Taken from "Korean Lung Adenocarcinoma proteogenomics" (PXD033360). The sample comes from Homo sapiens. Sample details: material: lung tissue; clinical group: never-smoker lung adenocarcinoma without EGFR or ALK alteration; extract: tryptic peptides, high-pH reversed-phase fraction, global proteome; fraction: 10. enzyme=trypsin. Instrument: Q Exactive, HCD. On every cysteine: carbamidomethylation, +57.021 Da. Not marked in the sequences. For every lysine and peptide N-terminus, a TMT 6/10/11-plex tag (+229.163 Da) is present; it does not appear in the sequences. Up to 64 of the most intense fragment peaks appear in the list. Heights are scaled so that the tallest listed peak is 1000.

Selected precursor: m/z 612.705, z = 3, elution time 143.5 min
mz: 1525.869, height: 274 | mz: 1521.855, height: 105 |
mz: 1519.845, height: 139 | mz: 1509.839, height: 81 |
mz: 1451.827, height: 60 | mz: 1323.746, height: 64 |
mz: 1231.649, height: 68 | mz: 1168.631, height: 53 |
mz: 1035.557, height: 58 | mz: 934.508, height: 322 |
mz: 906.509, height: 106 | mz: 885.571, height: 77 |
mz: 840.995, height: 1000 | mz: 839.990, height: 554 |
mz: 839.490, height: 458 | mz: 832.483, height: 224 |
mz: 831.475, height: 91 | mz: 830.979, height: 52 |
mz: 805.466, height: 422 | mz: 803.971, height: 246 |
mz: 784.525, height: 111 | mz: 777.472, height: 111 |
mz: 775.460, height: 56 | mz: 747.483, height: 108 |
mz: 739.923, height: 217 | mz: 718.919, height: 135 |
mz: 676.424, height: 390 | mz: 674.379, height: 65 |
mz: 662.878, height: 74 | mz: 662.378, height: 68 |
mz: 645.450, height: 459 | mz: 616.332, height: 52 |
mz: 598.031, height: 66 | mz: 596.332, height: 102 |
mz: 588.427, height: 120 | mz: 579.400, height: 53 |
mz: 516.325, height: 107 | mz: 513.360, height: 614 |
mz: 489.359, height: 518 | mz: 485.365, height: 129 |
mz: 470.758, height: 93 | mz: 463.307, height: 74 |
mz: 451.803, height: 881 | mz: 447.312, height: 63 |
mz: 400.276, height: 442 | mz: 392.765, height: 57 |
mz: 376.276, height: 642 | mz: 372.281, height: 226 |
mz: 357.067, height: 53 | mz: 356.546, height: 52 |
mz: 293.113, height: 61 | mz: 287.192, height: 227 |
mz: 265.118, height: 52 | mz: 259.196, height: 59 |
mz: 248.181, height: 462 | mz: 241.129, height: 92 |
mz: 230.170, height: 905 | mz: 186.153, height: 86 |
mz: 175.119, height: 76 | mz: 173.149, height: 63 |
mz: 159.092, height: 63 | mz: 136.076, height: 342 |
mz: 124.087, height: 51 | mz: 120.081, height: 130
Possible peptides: {"GLIYEETRGVLK": "99%"}
Protein: Histone H4 (H4C1, P62805)
Residues: 49-60
Peptide ends: one end was not made by the enzyme
Order not shown by the fragments: none
Assignments:
- y(1)+, 376.28
- y(2)+, 489.36
- y(3)+, 588.43
- y(4)+, 645.45
- y(6)++, 451.80
- y(7)++, 516.33
- y(9)+, 1323.75
- y(9)++, 662.38
- y(10)++, 718.92
- y(11)++, 775.46
- b(1)+, 287.19
- b(2)+, 400.28
- b(3)+, 513.36
- b(4)+, 676.42
- b(5)+, 805.47
- b(6)+, 934.51
- b(7)+, 1035.56
- b(8)++, 596.33
- b(10)++, 674.38
- y(5)-NH3+, 784.53
- y(5)-NH3++, 392.77
- y(6)-NH3+, 885.57
- b(9)-NH3+, 1231.65
- b(9)-NH3++, 616.33
- a(1)+, 259.20
- a(2)+, 372.28
- a(3)+, 485.37
- a(5)+, 777.47
- a(6)+, 906.51
- YE-CO internal, 265.12
- YE internal, 293.11
- imm Y, 136.08
- whole tag, 230.17
- y(9)++ iso1, 662.88